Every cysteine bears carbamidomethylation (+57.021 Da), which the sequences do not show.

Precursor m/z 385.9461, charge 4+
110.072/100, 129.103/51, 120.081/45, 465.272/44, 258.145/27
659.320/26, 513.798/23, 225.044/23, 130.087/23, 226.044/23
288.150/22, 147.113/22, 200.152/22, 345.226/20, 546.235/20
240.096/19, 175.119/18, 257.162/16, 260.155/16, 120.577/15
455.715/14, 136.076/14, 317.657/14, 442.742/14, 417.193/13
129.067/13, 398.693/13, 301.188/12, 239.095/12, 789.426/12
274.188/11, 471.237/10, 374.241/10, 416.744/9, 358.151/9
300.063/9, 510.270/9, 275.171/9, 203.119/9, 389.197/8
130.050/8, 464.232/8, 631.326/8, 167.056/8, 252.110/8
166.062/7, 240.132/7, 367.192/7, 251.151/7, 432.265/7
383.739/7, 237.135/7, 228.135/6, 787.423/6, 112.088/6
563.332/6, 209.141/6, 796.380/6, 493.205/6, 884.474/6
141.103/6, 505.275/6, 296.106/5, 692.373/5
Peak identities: 147.11 is y1, 275.17 is y2, 374.24 is y3, 288.15 is b2, 417.19 is b3, 546.24 is b4, 659.32 is b5, 796.38 is b6, 398.69 is b6^2, 455.72 is b7^2, 129.10 is y1-H2O, 130.09 is y1-NH3, 257.16 is y2-H2O, 258.15 is y2-NH3, 260.16 is a2, 389.20 is a3, 631.33 is a5, 110.07 is imm. H, 112.09 is imm. R-NH3
Shortlist:
1. RMEELHNQEVQK - near certain
Mods: none; Formula: C63H105N21O22S; Precursor mass error: +5.8 ppm; Bond coverage: 9 of 11; Protein: Non-POU domain-containing octamer-binding protein (NONO, Q15233); Neutral mass: 1539.755 Da; Order not fixed by the main ion series: R1-M2, Q8-E9

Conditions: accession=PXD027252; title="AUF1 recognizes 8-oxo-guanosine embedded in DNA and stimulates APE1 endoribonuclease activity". Species of origin: Homo sapiens. Cleaved with trypsin. Mass spectrometer: Q Exactive. Fragmentation method: HCD.